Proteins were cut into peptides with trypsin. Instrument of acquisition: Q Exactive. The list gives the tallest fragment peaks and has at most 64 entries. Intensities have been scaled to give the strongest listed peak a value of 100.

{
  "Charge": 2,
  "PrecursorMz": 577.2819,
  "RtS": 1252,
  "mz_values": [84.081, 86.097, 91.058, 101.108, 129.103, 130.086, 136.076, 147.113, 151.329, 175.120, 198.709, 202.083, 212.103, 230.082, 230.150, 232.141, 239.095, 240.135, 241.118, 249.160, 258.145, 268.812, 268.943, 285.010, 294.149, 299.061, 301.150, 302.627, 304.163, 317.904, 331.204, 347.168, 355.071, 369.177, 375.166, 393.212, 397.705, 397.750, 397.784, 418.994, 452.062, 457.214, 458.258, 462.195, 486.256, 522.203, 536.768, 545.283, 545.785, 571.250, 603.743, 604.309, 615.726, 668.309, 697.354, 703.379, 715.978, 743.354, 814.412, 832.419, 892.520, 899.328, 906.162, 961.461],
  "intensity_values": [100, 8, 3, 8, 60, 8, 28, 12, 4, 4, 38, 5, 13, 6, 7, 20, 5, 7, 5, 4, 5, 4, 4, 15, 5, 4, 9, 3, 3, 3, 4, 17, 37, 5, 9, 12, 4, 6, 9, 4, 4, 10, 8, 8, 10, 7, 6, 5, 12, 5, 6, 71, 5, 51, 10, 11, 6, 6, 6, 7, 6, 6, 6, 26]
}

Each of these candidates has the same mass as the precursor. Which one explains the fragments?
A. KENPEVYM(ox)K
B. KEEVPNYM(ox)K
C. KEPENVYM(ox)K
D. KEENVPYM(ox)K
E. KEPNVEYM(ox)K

It is B, KEEVPNYM(ox)K. Matched b and y ions by option: 5 for A, 8 for B, 5 for C, 5 for D and 5 for E.

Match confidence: near certain, 99%
Peak identities:
mz,ion
84.081,immonium K-NH3
101.108,a1
129.103,y1-H2O
130.086,y1-NH3
136.076,immonium Y
147.113,y1
230.150,a2
240.135,b2-H2O
241.118,b2-NH3
258.145,b2
294.149,y2
369.177,b3-H2O
375.166,internal PNY
393.212,y3-CH4SO
457.214,y3
486.256,b4
522.203,internal PNYM(ox)
545.283,precursor-CH4SO(2+)
571.250,y4
604.309,y5-CH4SO
668.309,y5
697.354,b6
703.379,y6-CH4SO
832.419,y7-CH4SO
961.461,y8-CH4SO